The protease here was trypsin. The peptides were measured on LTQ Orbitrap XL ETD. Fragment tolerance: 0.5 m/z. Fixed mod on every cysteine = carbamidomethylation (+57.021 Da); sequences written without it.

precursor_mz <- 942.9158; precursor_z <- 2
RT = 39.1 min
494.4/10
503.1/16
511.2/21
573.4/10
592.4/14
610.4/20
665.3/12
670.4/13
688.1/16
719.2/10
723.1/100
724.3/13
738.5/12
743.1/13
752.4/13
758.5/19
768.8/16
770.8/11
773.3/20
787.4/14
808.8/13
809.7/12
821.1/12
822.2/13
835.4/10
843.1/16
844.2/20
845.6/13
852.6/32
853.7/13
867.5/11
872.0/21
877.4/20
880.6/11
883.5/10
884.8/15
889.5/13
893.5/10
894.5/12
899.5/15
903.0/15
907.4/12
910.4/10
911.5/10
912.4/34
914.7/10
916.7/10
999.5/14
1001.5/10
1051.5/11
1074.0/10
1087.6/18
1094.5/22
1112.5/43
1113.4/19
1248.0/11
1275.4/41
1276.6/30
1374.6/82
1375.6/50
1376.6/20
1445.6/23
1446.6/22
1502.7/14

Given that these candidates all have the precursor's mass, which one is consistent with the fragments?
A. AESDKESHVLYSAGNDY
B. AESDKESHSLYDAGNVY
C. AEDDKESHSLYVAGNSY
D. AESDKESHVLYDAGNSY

Best fit: C

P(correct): 99%
Identified fragments: 511.2 y5, 610.4 y6, 773.3 y7, 852.6 b16++, 907.4 y16++, 912.4 b8, 999.5 b9, 1094.5 b10-H2O, 1112.5 b10, 1113.4 b10 iso1, 1275.4 b11, 1276.6 b11 iso1, 1374.6 b12, 1375.6 b12 iso1, 1445.6 b13, 1446.6 b13 iso1, 1502.7 b14